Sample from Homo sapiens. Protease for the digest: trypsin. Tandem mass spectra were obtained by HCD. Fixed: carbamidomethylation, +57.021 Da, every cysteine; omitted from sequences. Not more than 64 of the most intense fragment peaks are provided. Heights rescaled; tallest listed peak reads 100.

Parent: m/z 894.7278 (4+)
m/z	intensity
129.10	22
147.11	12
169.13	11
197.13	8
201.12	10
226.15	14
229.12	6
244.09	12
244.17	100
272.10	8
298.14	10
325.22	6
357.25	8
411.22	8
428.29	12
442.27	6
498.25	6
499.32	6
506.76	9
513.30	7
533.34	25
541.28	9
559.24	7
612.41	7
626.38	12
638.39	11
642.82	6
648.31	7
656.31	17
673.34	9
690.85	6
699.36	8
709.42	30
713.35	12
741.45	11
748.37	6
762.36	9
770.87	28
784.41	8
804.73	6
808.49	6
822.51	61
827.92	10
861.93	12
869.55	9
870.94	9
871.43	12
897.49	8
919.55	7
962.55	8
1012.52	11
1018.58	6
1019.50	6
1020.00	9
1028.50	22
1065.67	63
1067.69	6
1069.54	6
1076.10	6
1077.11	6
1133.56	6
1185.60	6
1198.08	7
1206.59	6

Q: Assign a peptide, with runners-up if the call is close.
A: [+43.0058]-GGNLRDKLDGNELDLSLSDLNEVPVKELAALPK (0.99)

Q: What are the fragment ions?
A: 129.10: y1-H2O, 147.11: y1, 169.13: VP-CO internal, 197.13: VP internal, 201.12: LS internal, 226.15: y2-H2O, 229.12: LD internal, 244.09: NE internal, 244.17: y2, 272.10: b3, 325.22: PVK internal, 357.25: y3, 428.29: y4, 442.27: KELA internal, 498.25: b9-NH3^2+, 499.32: y5, 506.76: b9^2+, 533.34: y10^2+, 541.28: b5, 612.41: y6, 638.39: y12-H2O^2+, 648.31: b12-NH3^2+, 656.31: b6, 713.35: b13^2+, 741.45: y7, 762.36: b14-NH3^2+, 770.87: b14^2+, 784.41: b7, 804.73: b22^3+, 861.93: b16-H2O^2+, 869.55: y8, 870.94: b16^2+, 897.49: b8, 1012.52: b9, 1018.58: y19^2+, 1019.50: b19-H2O^2+, 1020.00: b19-NH3^2+, 1028.50: b19^2+, 1065.67: y10, 1069.54: b10, 1076.10: y20^2+, 1133.56: b21-NH3^2+, 1198.08: b22-NH3^2+, 1206.59: b22^2+